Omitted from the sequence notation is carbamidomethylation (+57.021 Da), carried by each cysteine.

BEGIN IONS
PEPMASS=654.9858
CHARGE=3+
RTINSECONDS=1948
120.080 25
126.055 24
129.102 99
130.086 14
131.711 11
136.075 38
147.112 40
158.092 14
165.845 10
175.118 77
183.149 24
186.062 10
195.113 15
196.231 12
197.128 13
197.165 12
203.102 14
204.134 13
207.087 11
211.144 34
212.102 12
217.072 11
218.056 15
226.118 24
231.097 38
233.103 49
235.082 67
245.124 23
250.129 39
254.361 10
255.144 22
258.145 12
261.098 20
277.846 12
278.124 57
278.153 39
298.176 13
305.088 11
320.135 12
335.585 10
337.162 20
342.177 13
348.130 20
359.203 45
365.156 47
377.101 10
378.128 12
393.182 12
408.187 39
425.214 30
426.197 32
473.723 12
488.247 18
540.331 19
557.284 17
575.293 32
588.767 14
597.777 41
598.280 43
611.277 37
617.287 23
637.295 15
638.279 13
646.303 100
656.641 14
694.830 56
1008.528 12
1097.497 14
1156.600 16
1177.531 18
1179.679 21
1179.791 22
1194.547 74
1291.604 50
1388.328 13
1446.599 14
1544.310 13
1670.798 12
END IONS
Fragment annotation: [(158.092, "y1-17"), (175.118, "y1"), (183.149, "internal PL-28"), (195.113, "internal PP"), (211.144, "internal PL"), (226.118, "internal PQ"), (245.124, "y2-17"), (250.129, "a2"), (261.098, "b2-17"), (278.124, "b2"), (298.176, "internal SPL"), (337.162, "a3"), (342.177, "y3-17"), (348.130, "b3-17"), (359.203, "y3"), (365.156, "b3"), (425.214, "b8-17^2"), (488.247, "y4"), (557.284, "b5-18"), (575.293, "b5"), (588.767, "y10-18^2"), (597.777, "y10^2"), (598.280, "y10^2 13C"), (617.287, "y5"), (637.295, "y11-18^2"), (646.303, "y11^2"), (694.830, "y12^2"), (1097.497, "y9"), (1194.547, "y10"), (1291.604, "y11")]
Best candidate: [+26.0157]-NHSPLPPPQTNHEEPSR (prob. 90%)
Modified residues: an acetaldehyde adduct on the N-terminus; Monoisotopic mass: 1961.9344 Da; Precursor mass error: +0.6 ppm; Share of listed intensity explained: 50%; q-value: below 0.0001; From protein: Lymphocyte cytosolic protein 2 (LCP2, Q13094); Organism: Homo sapiens; Precursor neutral mass: 1961.936 Da; Order not fixed by the main ion series: N1-H2, P4-L5, Q9-H12, P15-S16

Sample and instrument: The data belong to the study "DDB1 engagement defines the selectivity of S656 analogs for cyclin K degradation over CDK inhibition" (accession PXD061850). The sample analysed here came from Homo sapiens. Sample details: strain: OCI-AML5; material: cells. Protease for the digest: trypsin. Fragmentation: HCD; instrument: Q Exactive HF.